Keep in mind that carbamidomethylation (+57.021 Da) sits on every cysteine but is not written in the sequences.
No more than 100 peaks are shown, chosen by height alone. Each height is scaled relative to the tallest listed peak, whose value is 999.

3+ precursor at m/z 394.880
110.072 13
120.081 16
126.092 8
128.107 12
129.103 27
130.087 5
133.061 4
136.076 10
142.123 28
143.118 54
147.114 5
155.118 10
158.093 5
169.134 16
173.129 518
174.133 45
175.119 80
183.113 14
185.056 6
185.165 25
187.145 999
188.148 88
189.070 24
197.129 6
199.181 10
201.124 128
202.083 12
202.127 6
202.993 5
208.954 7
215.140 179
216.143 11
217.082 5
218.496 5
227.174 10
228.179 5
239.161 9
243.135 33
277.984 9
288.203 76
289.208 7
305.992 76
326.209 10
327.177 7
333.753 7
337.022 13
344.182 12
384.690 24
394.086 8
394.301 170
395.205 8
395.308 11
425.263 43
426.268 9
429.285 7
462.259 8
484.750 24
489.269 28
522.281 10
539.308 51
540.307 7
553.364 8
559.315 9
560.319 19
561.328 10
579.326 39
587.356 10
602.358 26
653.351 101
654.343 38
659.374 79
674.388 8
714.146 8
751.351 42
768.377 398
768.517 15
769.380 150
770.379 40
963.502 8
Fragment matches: y(1) +R = 175.119, y(2) +L = 288.203, y(3) +H = 425.263, y(4) +N = 539.308, y(5) +N = 653.351, y(5)^2 = 327.177, y(6) +N[+0.9840] = 768.377, y(6)^2 = 384.690, y(8)^2 +SL = 484.750, b(2) +TL = 215.140, y(1)-NH3 = 158.093, y(4)-NH3 = 522.281, y(6)-NH3 = 751.351, b(2)-H2O = 197.129, a(2) = 187.145, int. LS-CO = 173.129, int. LS-H2O = 183.113, int. LS = 201.124, immonium H = 110.072, int. LS-CO 13C = 174.133, a(2) 13C = 188.148, int. LS 13C = 202.127, b(2) 13C = 216.143, y(2) 13C = 289.208, y(3) 13C = 426.268, y(4) 13C = 540.307, y(6) 13C = 769.380, y(6) 13C2 = 770.379
Sequence: TLSLN[+0.9840]NNHLR
Confidence in the match: 80%
Other possibilities: TLSLNN[+0.9840]NHLR (20%)
Too few site-determining ions to place the modification firmly.
Source protein: Leucine-rich repeat-containing protein 57 (LRRC57, Q8N9N7) | Protein positions: 89-98

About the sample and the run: Sample species: Homo sapiens. Fragmentation type: HCD.